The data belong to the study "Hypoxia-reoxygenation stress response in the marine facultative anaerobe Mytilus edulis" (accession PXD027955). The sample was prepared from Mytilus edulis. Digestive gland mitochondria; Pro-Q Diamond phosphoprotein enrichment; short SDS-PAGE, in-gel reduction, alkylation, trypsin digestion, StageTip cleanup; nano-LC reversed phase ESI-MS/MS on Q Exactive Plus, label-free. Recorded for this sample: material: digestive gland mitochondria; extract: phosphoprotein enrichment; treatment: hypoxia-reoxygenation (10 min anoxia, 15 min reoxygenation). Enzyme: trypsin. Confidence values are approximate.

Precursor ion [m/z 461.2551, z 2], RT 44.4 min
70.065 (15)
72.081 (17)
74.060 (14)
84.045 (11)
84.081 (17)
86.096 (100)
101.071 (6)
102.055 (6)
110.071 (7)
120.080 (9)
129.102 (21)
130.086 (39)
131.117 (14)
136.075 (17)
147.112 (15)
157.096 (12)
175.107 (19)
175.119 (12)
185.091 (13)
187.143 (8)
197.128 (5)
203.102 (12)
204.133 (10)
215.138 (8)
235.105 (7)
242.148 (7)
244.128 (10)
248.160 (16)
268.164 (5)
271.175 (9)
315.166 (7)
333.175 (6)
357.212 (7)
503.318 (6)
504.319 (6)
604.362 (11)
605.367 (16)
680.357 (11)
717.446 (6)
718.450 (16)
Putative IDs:
#1 LQAYLEGK, 0.98
PTMs: none
Elemental formula: C42H68N10O13
Theoretical neutral mass: 920.4967 Da
Matched intensity: 49%
Order taken from the database: L1-Q2, A3-L5
Assignments:
147.112 y1
204.133 y2
333.175 y3
680.357 y6
242.148 b2
129.102 y1-H2O
130.086 y1-NH3
315.166 y3-H2O
84.045 E-H2O immonium
84.081 K-NH3 immonium
86.096 L/I immonium
101.071 Q immonium
102.055 E immonium
136.075 Y immonium